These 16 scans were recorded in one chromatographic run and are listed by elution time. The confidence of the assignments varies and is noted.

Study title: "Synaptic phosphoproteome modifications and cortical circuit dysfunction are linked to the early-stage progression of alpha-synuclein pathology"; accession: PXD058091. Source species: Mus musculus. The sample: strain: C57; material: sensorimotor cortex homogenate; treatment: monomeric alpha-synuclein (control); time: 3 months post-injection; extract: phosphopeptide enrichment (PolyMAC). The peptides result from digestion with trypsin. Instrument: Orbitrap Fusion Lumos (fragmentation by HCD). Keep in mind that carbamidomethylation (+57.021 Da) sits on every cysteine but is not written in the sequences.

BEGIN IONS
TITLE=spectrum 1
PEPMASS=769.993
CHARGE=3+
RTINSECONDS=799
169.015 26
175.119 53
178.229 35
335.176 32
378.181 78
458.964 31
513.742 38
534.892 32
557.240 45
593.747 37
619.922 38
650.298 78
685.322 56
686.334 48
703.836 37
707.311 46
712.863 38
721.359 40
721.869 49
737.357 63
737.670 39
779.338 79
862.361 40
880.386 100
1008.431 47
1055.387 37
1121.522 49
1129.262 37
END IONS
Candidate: RSS[+79.9663]EDKQEM[+15.9949]LQTEGSQCAK [weak] or RS[+79.9663]SEDKQEM[+15.9949]LQTEGSQCAK [weak]
The fragments leave the site open.
Assigned peaks, assuming the first:
378.18  y3
557.24  b5-H3PO4
650.30  y6
685.32  b6-H3PO4
779.34  y7
862.36  y8-H2O
880.39  y8
1008.43  y9
1121.52  y10

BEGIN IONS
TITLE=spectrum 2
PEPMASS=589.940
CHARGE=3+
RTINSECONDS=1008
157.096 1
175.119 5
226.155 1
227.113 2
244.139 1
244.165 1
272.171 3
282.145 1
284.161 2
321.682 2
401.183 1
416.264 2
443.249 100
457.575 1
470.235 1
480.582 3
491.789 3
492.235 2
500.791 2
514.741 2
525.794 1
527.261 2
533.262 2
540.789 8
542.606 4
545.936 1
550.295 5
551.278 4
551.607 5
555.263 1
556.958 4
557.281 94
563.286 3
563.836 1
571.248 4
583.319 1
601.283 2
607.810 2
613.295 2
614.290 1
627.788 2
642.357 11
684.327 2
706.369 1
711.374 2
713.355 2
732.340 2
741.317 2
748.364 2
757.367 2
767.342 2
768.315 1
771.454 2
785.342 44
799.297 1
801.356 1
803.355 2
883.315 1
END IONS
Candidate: T[+79.9663]ESRDVDSRPEIQR [weak] or TES[+79.9663]RDVDSRPEIQR [weak]
The fragments leave the site open.
Assigned peaks, assuming the first:
175.12  y1
244.14  internal SR
321.68  y5²⁺
416.26  y3
443.25  y7²⁺
457.58  y11³⁺
470.24  internal SRPE
514.74  b9-H3PO4²⁺
550.30  y9²⁺
557.28  p-H3PO4³⁺
571.25  b5-H3PO4
607.81  y10²⁺
627.79  b11-H3PO4²⁺
642.36  y5
684.33  b12-H3PO4²⁺
748.36  b13-H3PO4²⁺
785.34  b7-H3PO4
883.32  b7

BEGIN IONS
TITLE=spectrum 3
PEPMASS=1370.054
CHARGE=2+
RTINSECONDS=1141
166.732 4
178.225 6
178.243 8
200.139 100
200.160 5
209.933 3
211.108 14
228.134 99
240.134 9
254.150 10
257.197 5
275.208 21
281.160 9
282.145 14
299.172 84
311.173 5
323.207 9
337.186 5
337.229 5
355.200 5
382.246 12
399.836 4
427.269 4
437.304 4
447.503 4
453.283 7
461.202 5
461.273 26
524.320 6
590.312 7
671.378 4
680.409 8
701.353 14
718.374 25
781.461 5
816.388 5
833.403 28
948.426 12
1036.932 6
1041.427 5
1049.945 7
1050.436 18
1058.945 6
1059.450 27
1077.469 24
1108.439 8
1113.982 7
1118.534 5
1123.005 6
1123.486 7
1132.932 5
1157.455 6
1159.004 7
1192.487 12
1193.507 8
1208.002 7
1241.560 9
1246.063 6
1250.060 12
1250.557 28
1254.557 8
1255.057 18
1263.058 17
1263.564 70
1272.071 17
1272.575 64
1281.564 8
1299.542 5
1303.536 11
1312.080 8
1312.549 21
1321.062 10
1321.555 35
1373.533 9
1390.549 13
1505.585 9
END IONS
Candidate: NLAKPGVTS[+79.9663]TSDS[+79.9663]EDEDDQEGEKK [weak] or NLAKPGVTSTS[+79.9663]DS[+79.9663]EDEDDQEGEKK [very weak] or NLAKPGVTST[+79.9663]SDS[+79.9663]EDEDDQEGEKK [very weak] or NLAKPGVTS[+79.9663]TS[+79.9663]DSEDEDDQEGEKK [very weak]
The fragments leave the site open.
Assigned peaks, assuming the first:
200.14  a2
211.11  b2-NH3
228.13  b2
254.15  internal PGV
257.20  y2-H2O
275.21  y2
281.16  b3-H2O
282.15  b3-NH3
299.17  b3
355.20  internal PGVT
382.25  internal KPGV
427.27  b4
461.27  y4
524.32  b5
590.31  y5
680.41  b7
701.35  y6-NH3
718.37  y6
781.46  b8
833.40  y7
948.43  y8
1059.45  y9-H2O
1077.47  y9
1118.53  b11-H2O
1192.49  y10
1303.54  y11-H2O
1321.06  p-H3PO4²⁺
1390.55  y12-H3PO4
1505.59  y13-H3PO4

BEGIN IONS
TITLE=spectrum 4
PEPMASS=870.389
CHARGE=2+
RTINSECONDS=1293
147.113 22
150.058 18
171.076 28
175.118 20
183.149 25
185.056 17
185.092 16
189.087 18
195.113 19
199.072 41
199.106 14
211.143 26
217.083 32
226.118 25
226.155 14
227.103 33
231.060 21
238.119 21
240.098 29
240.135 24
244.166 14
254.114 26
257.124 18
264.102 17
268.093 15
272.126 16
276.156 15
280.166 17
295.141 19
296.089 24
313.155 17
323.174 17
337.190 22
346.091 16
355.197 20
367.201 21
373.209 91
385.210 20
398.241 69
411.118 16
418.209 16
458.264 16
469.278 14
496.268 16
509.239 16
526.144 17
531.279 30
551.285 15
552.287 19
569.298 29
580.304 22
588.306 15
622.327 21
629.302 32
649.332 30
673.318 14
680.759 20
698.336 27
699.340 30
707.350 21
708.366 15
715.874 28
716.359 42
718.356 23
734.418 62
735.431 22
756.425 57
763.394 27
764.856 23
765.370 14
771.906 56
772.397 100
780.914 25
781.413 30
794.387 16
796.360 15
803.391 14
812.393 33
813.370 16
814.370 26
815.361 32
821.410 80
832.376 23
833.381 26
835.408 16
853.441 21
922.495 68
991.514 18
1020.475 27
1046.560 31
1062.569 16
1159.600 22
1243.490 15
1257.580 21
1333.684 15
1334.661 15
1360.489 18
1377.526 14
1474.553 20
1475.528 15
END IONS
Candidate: LPSSPAS[+79.9663]PS[+79.9663]PKGTPEK [very strong]
Order not fixed by the main ion series: L1-P2, P5-S7, P8-S9, P10-K11, G12-T13
Assigned peaks:
147.11  y1
183.15  a2
211.14  b2
254.11  internal PSS-H2O
272.13  internal PSS
276.16  y2
280.17  b3-H2O
355.20  y3-H2O
367.20  b4-H2O
373.21  y3
385.21  b4
531.28  y5
622.33  b7-H3PO4
629.30  y12-H3PO4²⁺
756.43  y7
764.86  y15-H3PO4²⁺
922.50  y9-H3PO4
1020.48  y9
1257.58  y12-H3PO4

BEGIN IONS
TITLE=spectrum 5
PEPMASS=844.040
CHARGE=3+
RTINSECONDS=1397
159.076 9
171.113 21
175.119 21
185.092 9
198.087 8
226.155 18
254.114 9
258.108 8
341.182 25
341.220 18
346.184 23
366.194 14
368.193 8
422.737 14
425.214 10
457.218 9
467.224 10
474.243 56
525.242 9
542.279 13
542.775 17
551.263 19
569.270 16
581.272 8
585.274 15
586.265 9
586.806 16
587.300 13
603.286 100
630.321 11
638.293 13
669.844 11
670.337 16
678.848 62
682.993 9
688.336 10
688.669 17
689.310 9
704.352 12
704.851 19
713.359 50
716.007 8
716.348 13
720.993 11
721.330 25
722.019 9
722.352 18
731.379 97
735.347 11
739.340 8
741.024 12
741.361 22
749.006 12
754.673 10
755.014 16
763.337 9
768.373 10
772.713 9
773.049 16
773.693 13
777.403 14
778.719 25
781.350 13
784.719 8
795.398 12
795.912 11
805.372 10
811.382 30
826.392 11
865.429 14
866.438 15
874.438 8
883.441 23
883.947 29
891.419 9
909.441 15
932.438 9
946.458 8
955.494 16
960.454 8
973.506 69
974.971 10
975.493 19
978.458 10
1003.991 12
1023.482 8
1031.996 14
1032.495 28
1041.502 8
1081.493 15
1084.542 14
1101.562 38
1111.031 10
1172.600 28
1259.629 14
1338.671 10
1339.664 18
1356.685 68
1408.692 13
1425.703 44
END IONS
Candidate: LGTGGGGS[+79.9663]PDKS[+79.9663]PSAQELKEQGNR [moderate] or LGT[+79.9663]GGGGSPDKS[+79.9663]PSAQELKEQGNR [very weak]
The fragments leave the site open.
Assigned peaks, assuming the first:
159.08  internal GT
171.11  b2
175.12  y1
185.09  internal PS
258.11  internal QE
341.18  internal PDK
346.18  y3
366.19  y6²⁺
368.19  b5-H2O
422.74  y7²⁺
425.21  b6-H2O
457.22  y4-NH3
474.24  y4
542.28  y9-H2O²⁺
542.78  y9-NH3²⁺
569.27  b8-H3PO4
585.27  y5-H2O
586.27  y5-NH3
586.81  y10²⁺
603.29  y5
630.32  y11²⁺
669.84  y12-H2O²⁺
670.34  y12-NH3²⁺
678.85  y12²⁺
731.38  y6
777.40  y14-H3PO4²⁺
781.35  b10-H3PO4
811.38  p-H3PO4³⁺
826.39  y14²⁺
883.44  y16-H3PO4²⁺
883.95  y16-H3PO4²⁺ 13C
909.44  b11-H3PO4
932.44  y16²⁺
955.49  y8-H2O
973.51  y8
1084.54  y9-NH3
1101.56  y9
1172.60  y10
1259.63  y11
1338.67  y12-H2O
1339.66  y12-NH3
1356.69  y12
1425.70  y13-H3PO4

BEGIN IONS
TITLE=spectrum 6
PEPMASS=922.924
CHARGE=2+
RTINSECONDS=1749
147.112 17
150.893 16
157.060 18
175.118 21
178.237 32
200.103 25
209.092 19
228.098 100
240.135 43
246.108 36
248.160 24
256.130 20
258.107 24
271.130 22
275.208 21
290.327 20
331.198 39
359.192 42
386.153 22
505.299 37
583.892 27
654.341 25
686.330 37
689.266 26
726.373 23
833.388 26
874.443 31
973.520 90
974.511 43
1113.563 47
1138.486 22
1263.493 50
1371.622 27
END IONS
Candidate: SSAIQM[+15.9949]GT[+79.9663]PELEKETK [strong]
Order not fixed by the main ion series: S1-A3, Q5-T8, P9-E12, K13-E14
Assigned peaks:
147.11  y1
157.06  b2-H2O
228.10  b3-H2O
246.11  b3
248.16  y2
331.20  a4
359.19  b4
505.30  y4
973.52  y8

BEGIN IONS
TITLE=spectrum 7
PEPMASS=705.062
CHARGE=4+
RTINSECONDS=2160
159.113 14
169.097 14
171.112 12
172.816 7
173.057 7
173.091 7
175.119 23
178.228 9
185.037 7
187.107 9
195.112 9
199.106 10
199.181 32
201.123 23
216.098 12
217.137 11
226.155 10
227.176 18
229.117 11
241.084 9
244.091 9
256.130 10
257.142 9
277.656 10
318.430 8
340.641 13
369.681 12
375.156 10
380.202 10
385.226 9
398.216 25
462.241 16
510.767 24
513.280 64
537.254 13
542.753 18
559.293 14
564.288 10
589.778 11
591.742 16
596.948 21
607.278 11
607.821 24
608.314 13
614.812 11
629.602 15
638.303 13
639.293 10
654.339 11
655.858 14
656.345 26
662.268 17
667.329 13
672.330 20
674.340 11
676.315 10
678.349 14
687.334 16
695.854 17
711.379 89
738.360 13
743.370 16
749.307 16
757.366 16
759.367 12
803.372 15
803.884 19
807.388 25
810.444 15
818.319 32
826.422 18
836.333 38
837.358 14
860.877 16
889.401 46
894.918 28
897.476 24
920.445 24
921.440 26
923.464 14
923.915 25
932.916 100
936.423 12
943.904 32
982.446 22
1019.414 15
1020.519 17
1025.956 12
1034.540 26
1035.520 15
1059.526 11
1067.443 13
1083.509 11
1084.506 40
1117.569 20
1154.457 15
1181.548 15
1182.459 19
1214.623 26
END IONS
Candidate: RATS[+79.9663]PSSSVSGDFDDGHHSVPTPGPSR [moderate] or RAT[+79.9663]SPSSSVSGDFDDGHHSVPTPGPSR [very weak]
The fragments leave the site open.
Assigned peaks, assuming the first:
175.12  y1
256.13  internal TPG
257.14  y5²⁺
340.64  b6²⁺
375.16  b7-H2O²⁺
398.22  b4-H3PO4
513.28  y5
614.81  y12²⁺
662.27  b6-H2O
672.33  y13²⁺
711.38  y7
749.31  b7-H2O
803.37  y15²⁺
810.44  y8
836.33  b8-H2O
860.88  y16²⁺
889.40  y17²⁺
897.48  y9
923.92  y18-H2O²⁺
932.92  y18²⁺
982.45  y19²⁺
1025.96  y20²⁺
1034.54  y10

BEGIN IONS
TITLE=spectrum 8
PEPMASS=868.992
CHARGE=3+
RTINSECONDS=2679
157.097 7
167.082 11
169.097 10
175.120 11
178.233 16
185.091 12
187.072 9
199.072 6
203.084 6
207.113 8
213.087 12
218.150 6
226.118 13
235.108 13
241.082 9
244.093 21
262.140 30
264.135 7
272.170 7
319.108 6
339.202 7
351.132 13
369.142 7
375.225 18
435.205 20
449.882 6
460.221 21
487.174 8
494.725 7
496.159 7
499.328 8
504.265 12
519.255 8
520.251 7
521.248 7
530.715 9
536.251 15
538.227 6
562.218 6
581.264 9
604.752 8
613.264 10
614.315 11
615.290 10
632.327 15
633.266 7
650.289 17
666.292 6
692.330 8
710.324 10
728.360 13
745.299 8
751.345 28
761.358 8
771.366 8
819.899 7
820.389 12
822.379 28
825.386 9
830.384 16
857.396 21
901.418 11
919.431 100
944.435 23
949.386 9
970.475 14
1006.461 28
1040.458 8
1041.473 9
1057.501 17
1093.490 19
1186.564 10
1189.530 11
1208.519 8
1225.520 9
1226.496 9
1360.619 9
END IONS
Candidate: ETCS[+79.9663]PVS[+79.9663]EGEEFSSPATNTCGAK [weak] or ET[+79.9663]CS[+79.9663]PVSEGEEFSSPATNTCGAK [very weak] or ET[+79.9663]CSPVS[+79.9663]EGEEFSSPATNTCGAK [very weak]
The fragments leave the site open.
Assigned peaks, assuming the first:
213.09  b2-H2O
218.15  y2
319.11  internal TCG
435.21  y4
460.22  y9²⁺
494.73  y10-H2O²⁺
536.25  y5
633.27  y6-NH3
650.29  y6
751.35  y7
822.38  y8
901.42  y9-H2O
919.43  y9
1006.46  y10
1093.49  y11

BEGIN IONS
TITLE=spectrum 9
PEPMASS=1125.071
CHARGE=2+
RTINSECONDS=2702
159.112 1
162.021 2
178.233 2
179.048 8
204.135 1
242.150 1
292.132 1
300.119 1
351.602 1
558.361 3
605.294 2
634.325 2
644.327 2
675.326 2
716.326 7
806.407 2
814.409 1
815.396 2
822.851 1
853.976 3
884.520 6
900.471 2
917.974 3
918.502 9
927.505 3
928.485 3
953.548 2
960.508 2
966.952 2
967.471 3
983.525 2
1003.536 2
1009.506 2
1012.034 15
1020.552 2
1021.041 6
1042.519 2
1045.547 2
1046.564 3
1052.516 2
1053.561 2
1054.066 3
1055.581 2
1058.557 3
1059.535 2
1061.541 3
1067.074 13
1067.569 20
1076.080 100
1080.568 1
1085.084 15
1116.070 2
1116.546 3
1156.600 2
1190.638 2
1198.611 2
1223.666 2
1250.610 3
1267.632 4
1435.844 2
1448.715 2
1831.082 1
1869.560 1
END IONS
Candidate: SVEERDVINRS[+79.9663]PTQLQLGK [very strong]
Order not fixed by the main ion series: S1-D6, P12-Q14, L15-Q16, G18-K19
Assigned peaks:
159.11  a2
204.14  y2
242.15  internal QL
558.36  y5
634.33  b11-H3PO4²⁺
716.33  b6
815.40  b7
853.98  y15-H3PO4²⁺
884.52  y8
917.97  b16-H3PO4²⁺
918.50  y16-H3PO4²⁺
928.49  b8
953.55  y9-H3PO4
966.95  b16²⁺
1042.52  b9
1076.08  p-H3PO4²⁺
1116.07  p-H2O²⁺
1116.55  p-NH3²⁺
1198.61  b10
1223.67  y11-H3PO4
1267.63  b11-H3PO4
1435.84  y13-H3PO4

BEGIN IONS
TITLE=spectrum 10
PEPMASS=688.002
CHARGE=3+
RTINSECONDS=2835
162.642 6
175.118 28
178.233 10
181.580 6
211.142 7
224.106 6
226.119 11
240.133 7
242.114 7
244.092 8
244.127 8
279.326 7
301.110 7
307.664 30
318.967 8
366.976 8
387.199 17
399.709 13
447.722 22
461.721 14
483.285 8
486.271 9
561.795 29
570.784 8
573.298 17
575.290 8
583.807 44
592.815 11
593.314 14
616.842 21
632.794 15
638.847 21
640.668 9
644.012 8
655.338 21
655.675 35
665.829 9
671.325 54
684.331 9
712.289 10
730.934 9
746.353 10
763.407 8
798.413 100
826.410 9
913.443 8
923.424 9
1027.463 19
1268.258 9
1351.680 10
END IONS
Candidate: RRTS[+79.9663]MPLLNDPQSVPDR [moderate] or RRT[+79.9663]SMPLLNDPQSVPDR [very weak]
The fragments leave the site open.
Assigned peaks, assuming the first:
175.12  y1
211.14  internal PL
226.12  internal PQ
307.66  b5-H3PO4²⁺
387.20  y3
399.71  y7²⁺
461.72  b7²⁺
483.29  b4-H3PO4
486.27  y4
570.78  y10²⁺
573.30  y5
575.29  b9²⁺
583.81  b10-H3PO4²⁺
632.79  b10²⁺
655.34  p-H3PO4³⁺
655.68  p-H3PO4³⁺ 13C
684.33  y6-NH3
712.29  b5
798.41  y7
826.41  y15-H3PO4²⁺
913.44  y8
1027.46  y9

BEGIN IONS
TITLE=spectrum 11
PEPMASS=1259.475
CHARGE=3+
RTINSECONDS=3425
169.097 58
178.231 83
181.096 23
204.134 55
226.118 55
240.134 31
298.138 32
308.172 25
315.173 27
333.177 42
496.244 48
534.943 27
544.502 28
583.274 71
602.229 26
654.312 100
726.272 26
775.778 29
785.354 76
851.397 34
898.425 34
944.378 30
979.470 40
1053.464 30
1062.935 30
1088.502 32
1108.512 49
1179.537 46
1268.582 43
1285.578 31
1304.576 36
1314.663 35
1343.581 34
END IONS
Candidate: VTDCGS[+79.9663]PEDSGPQDEPSYCNSEDSGQLMASYEGK [weak] or VTDCGSPEDSGPQDEPS[+79.9663]YCNSEDSGQLMASYEGK [very weak] or VTDCGSPEDSGPQDEPSYCNS[+79.9663]EDSGQLMASYEGK [very weak] or VTDCGSPEDS[+79.9663]GPQDEPSYCNSEDSGQLMASYEGK [very weak]
The fragments leave the site open.
Assigned peaks, assuming the first:
204.13  y2
298.14  b3-H2O
333.18  y3
496.24  y4
583.27  y5
602.23  b6-H3PO4
654.31  y6
785.35  y7
1285.58  y12

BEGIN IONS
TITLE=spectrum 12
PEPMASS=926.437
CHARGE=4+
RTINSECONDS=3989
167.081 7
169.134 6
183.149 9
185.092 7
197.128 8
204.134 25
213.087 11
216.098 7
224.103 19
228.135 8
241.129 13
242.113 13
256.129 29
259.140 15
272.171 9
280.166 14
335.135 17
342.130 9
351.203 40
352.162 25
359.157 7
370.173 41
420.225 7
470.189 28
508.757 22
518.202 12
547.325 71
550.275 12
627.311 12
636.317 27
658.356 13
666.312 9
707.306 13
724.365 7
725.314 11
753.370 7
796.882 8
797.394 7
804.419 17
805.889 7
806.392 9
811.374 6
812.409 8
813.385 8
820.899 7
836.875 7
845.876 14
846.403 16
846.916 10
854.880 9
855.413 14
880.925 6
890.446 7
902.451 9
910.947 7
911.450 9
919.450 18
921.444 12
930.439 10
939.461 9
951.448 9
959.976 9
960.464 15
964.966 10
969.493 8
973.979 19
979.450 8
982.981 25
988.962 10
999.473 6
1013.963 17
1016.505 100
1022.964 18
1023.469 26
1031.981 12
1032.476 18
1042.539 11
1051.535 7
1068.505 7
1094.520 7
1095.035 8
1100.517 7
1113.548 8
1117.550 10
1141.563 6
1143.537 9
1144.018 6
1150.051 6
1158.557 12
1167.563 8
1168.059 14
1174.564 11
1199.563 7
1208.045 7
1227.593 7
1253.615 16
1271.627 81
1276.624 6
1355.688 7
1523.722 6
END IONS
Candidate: EGS[+79.9663]PLKEESLAREDSPLGSPGSQPGTPDEQPVFGK [weak] or EGSPLKEES[+79.9663]LAREDSPLGSPGSQPGTPDEQPVFGK [very weak] or EGSPLKEESLAREDS[+79.9663]PLGSPGSQPGTPDEQPVFGK [very weak]
The fragments leave the site open.
Assigned peaks, assuming the first:
167.08  internal SP-H2O
169.13  internal PV-CO
185.09  internal SP
197.13  internal PV
204.13  y2
213.09  internal PD
216.10  internal SQ
224.10  internal GSP-H2O
242.11  internal GSP
256.13  internal PGT
342.13  internal PDE
351.20  y3
370.17  internal PGSQ
470.19  internal PDEQ
508.76  y9²⁺
547.33  y5
550.28  y10-H2O²⁺
627.31  y12-H2O²⁺
636.32  y12²⁺
658.36  y6-NH3
666.31  internal PDEQPV
804.42  y7
805.89  b15-H3PO4²⁺
806.39  b15-H3PO4²⁺ 13C
820.90  y16²⁺
845.88  b15-H2O²⁺
854.88  b15²⁺
855.41  y17-H2O²⁺
910.95  b17-H3PO4²⁺
911.45  b17-H3PO4²⁺ 13C
919.45  y8
939.46  b18-H3PO4²⁺
979.45  b18-H2O²⁺
982.98  b19-H3PO4²⁺
999.47  y9-NH3
1016.51  y9
1022.96  b19-H2O²⁺
1023.47  b19-NH3²⁺
1031.98  b19²⁺
1032.48  b19²⁺ 13C
1100.52  y10-NH3
1117.55  y10
1144.02  b22-NH3²⁺
1167.56  b23-H3PO4²⁺
1168.06  b23-H3PO4²⁺ 13C
1174.56  y11
1208.05  b23-NH3²⁺
1253.62  y12-H2O
1271.63  y12
1523.72  b14-H3PO4

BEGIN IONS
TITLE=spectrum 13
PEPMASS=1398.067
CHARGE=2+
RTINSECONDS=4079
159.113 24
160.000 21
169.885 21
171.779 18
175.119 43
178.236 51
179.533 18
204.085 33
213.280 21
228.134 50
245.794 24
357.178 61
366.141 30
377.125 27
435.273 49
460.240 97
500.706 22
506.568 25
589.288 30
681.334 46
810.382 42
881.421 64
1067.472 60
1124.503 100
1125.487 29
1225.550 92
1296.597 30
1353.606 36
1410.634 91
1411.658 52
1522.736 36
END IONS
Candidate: VQEAQDSDS[+79.9663]DTEGGATGGEAEMDFLR [weak] or VQEAQDS[+79.9663]DSDTEGGATGGEAEMDFLR [very weak] or VQEAQDSDSDT[+79.9663]EGGATGGEAEMDFLR [very weak]
The fragments leave the site open.
Assigned peaks, assuming the first:
175.12  y1
228.13  b2
357.18  b3
435.27  y3
681.33  y5
810.38  y6
881.42  y7
1067.47  y9
1124.50  y10
1225.55  y11
1296.60  y12
1353.61  y13
1410.63  y14

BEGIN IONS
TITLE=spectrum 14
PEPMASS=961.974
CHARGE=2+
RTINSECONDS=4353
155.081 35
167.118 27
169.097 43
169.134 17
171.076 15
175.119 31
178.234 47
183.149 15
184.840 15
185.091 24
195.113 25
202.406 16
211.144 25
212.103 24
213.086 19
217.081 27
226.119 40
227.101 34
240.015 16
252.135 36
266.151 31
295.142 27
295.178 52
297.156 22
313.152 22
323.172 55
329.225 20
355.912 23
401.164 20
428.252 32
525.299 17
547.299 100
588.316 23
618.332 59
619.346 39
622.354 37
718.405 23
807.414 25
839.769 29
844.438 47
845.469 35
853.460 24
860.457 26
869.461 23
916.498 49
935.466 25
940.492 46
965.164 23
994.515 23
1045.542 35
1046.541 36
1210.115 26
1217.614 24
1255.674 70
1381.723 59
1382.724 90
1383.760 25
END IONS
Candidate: AASTLGS[+79.9663]PLEAQVAPGFAR [strong]
Order not fixed by the main ion series: A1-S7, P8-L9, Q12-V13, P15-A18
Assigned peaks:
175.12  y1
212.10  b3-H2O
226.12  internal APG
313.15  b4-H2O
547.30  y5
618.33  y6
619.35  y12-H2O²⁺
845.47  y8
916.50  y9
1045.54  y10
1046.54  y10 13C
1255.67  y12
1381.72  y14-H3PO4
1382.72  y14-H3PO4 13C

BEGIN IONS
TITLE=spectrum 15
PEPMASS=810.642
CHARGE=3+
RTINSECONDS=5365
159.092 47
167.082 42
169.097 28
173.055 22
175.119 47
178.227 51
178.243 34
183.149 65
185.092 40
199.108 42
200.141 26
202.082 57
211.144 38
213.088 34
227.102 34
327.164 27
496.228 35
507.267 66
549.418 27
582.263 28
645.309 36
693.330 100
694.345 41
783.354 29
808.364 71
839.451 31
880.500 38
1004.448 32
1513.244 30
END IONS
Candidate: SNISGWWS[+79.9663]S[+79.9663]DDNLDGEGGAFR [weak] or SNIS[+79.9663]GWWS[+79.9663]SDDNLDGEGGAFR [very weak] or SNIS[+79.9663]GWWSS[+79.9663]DDNLDGEGGAFR [very weak]
The fragments leave the site open.
Assigned peaks, assuming the first:
159.09  imm(W)
175.12  y1
202.08  b2
507.27  y5
693.33  y7
808.36  y8

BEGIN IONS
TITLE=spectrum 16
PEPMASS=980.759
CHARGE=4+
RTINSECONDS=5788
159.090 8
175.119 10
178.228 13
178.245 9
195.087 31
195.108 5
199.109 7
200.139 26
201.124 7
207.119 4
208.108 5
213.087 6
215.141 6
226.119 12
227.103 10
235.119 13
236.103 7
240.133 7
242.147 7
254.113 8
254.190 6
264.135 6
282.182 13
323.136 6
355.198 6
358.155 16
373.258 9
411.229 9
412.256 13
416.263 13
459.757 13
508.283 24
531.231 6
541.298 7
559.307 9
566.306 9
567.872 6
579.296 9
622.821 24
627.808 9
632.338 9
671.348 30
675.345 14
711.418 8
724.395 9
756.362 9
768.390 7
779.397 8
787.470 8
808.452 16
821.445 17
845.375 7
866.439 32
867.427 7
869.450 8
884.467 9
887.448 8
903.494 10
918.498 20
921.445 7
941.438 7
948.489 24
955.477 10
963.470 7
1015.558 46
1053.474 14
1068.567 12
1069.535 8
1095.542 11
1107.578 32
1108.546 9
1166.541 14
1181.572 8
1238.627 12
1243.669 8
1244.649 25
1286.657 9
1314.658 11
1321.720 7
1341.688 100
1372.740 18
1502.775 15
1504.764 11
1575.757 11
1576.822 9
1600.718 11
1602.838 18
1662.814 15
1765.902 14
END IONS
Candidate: TASLPAIPNPFPELTGAAPGS[+79.9663]PPSVAPSSLPPPPSQPPAK [very weak] or TASLPAIPNPFPELT[+79.9663]GAAPGSPPSVAPSSLPPPPSQPPAK [very weak] or TASLPAIPNPFPELTGAAPGSPPS[+79.9663]VAPSSLPPPPSQPPAK [very weak]
The fragments leave the site open.
Assigned peaks, assuming the first:
200.14  y2-H2O
201.12  y2-NH3
355.20  b4-H2O
411.23  y8²⁺
412.26  y4
459.76  y9²⁺
508.28  y10²⁺
541.30  b6
724.40  y7
821.45  y8
918.50  y9
1015.56  y10